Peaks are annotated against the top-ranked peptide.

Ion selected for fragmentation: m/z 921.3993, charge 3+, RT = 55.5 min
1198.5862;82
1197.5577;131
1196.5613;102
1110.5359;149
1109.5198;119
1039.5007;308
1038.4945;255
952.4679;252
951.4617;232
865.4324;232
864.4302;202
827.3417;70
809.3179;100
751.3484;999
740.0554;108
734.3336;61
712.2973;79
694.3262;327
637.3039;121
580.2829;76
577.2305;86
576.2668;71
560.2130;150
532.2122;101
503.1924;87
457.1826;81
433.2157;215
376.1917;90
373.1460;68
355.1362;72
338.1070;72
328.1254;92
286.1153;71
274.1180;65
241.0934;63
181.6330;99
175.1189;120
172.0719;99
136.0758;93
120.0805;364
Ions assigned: 175.12 y1, 376.19 y4, 433.22 y5, 580.28 y6, 637.30 y7, 694.33 y8, 751.35 y9, 864.43 y10, 951.46 y11, 1038.49 y12, 1109.52 y13, 1196.56 y14, 172.07 b2, 286.12 b4, 373.15 b5, 577.23 b7, 355.14 b5-H2O, 809.32 b9-H2O, 120.08 imm. F, 136.08 imm. Y, 952.47 y11 13C, 1039.50 y12 13C, 1197.56 y14 13C
Call: [+57.0215]-GGGGSFGYSYGGGSGGGFSASSLGGGFGGGSR (leaning)
Measured neutral mass: 2761.176 Da

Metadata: Taxon: Mus musculus. Recorded for this sample: material: keratinocytes; genotype: Cre-inducible TurboID-MAP3K1 transgenic. Digest: trypsin. The measurements used Orbitrap Eclipse as the mass spectrometer and HCD for fragmentation.